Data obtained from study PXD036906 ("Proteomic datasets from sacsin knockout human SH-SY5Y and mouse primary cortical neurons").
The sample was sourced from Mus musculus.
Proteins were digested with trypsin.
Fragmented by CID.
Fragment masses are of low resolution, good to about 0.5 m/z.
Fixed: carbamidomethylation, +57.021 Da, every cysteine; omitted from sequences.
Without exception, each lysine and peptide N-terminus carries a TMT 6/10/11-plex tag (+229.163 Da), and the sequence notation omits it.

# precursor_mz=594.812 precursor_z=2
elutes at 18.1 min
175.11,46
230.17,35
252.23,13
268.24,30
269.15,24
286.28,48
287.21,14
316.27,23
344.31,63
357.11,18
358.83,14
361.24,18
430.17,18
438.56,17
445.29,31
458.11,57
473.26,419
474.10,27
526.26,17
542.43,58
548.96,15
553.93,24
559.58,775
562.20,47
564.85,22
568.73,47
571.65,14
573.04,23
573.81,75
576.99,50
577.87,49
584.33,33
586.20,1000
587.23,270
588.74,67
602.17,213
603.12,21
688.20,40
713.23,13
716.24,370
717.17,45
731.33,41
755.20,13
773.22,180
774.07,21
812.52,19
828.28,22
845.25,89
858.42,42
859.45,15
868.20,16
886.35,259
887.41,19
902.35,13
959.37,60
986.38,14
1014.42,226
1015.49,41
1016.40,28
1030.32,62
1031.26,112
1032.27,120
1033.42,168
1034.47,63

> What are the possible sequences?
NNEEGIQR (confident)

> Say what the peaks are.
175.11 -> y1, 473.26 -> y4, 602.17 -> y5, 731.33 -> y6, 845.25 -> y7, 344.31 -> b1, 458.11 -> b2, 716.24 -> b4, 773.22 -> b5, 886.35 -> b6, 1014.42 -> b7, 584.33 -> y5-H2O, 828.28 -> y7-NH3, 316.27 -> a1, 858.42 -> a6, 586.20 -> parent-H2O²⁺, 474.10 -> y4 13C, 603.12 -> y5 13C, 717.17 -> b4 13C, 774.07 -> b5 13C, 887.41 -> b6 13C, 1015.49 -> b7 13C

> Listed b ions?
b1, b2, b4, b5, b6 and b7.

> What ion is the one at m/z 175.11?
That's y1 at m/z 175.11, in other words the last residue (R), charge 1+.

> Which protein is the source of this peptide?
Glutamate receptor ionotropic, kainate 3 (Grik3, B1AS29), residues 721 to 728.